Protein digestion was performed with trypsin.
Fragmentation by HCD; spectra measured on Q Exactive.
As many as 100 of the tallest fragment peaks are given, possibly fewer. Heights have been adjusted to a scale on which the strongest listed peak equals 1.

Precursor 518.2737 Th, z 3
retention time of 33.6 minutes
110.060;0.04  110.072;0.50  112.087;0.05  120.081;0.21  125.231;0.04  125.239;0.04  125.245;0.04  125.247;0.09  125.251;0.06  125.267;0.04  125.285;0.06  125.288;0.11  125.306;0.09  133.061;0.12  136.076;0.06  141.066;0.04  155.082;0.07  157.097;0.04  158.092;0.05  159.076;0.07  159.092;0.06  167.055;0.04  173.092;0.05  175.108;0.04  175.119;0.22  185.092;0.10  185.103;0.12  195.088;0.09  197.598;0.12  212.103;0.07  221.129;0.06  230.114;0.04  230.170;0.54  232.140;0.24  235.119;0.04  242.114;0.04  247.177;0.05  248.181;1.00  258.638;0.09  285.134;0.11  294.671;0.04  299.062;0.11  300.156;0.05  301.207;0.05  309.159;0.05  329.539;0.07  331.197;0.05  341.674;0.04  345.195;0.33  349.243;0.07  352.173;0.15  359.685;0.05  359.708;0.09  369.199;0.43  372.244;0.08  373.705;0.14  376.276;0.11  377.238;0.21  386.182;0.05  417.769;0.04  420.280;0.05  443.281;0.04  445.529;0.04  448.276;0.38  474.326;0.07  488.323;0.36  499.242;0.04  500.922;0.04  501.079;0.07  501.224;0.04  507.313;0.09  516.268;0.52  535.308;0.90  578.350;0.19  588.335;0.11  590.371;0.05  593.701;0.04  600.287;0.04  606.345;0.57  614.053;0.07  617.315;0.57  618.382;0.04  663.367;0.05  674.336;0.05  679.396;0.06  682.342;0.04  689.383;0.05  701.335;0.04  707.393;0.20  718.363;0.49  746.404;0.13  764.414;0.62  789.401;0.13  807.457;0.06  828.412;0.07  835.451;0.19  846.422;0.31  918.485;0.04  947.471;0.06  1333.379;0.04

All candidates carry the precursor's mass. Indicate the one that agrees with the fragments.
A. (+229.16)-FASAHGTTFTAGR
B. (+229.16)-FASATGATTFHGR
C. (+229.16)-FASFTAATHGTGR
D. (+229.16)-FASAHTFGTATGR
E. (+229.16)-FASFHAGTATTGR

(+229.16)-FASATGATTFHGR, option B.

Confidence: near certain
Fragment assignments:
175.119 y1+
232.140 y2+
369.199 y3+
185.103 y3++
516.268 y4+
258.638 y4++
617.315 y5+
309.159 y5++
718.363 y6+
359.685 y6++
789.401 y7+
846.422 y8+
947.471 y9+
377.238 b1+
448.276 b2+
535.308 b3+
606.345 b4+
707.393 b5+
764.414 b6+
835.451 b7+
158.092 y1-NH3+
352.173 y3-NH3+
499.242 y4-NH3+
600.287 y5-NH3+
300.156 y5-H2O++
701.335 y6-NH3+
828.412 y8-H2O+
588.335 b4-H2O+
689.383 b5-H2O+
746.404 b6-H2O+
918.485 b8-H2O+
349.243 a1+
420.280 a2+
507.313 a3+
578.350 a4+
679.396 a5+
807.457 a7+
141.066 int(AS-H2O)
155.082 int(AT-H2O)
159.076 int(AS)
173.092 int(AT)
195.088 int(HG)
212.103 int(ASA-H2O)
230.114 int(ASA)
285.134 int(FH)
386.182 int(TFH)
110.072 Imm-H
112.087 Imm-R-NH3
120.081 Imm-F
230.170 whole tag